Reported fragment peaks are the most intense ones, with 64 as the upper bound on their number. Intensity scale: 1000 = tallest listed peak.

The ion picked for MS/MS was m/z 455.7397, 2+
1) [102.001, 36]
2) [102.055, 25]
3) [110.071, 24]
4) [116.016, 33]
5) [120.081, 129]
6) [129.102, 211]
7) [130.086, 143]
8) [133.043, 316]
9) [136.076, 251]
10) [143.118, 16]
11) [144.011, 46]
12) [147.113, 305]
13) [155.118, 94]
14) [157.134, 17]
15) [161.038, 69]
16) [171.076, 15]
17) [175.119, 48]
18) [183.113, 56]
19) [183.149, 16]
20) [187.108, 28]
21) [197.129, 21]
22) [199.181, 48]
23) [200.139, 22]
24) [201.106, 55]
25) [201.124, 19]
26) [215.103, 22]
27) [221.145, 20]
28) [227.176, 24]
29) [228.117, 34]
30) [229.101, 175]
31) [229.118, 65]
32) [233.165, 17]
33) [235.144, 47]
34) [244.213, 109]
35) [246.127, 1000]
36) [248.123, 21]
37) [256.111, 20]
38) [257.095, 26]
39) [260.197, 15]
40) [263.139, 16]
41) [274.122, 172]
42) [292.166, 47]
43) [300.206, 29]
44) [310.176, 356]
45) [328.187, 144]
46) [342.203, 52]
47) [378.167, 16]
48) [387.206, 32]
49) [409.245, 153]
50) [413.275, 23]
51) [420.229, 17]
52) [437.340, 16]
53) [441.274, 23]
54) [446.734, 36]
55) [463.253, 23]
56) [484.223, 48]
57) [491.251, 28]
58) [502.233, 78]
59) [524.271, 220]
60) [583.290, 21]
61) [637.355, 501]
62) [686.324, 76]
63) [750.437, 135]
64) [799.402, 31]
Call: C[Carbamidomethyl]LLDVYK (0.99)
Precursor mass error: +2.0 ppm; Intensity explained: 77%; Backbone bonds with an ion: 6 of 6; Species: Entamoeba histolytica; Order taken from the database: none
Peaks accounted for: y1 (147.113), y2 (310.176), y3 (409.245), y4 (524.271), y5 (637.355), y6 (750.437), b2 (274.122), b3 (387.206), b4 (502.233), y1-18 (129.102), y1-17 (130.086), y2-18 (292.166), b2-18 (256.111), b4-18 (484.223), b5-18 (583.290), a1 (133.043), a2 (246.127), precursor-18^2 (446.734), int(DV-28) (187.108), int(LL-28) (199.181), int(LD-28) (201.124), int(DV) (215.103), int(LL) (227.176), int(LD) (229.118), int(VY-28) (235.144), int(VY) (263.139), int(LDV) (328.187), int(LLD) (342.203), int(DVY) (378.167), int(LLDV) (441.274), int(LDVY) (491.251), Y immonium (136.076)

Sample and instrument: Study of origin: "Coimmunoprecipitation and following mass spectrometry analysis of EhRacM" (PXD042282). The origin of the sample is Entamoeba histolytica HM-1:IMSS. Sample conditions: strain: HM-1:IMSS; material: trophozoites; genotype: empty vector (pEhEx-HA mock); treatment: DSP crosslinking; medium: BIS medium; extract: anti-HA co-immunoprecipitation eluate. The peptides come from proteins digested with trypsin. Instrument = Orbitrap Fusion Lumos.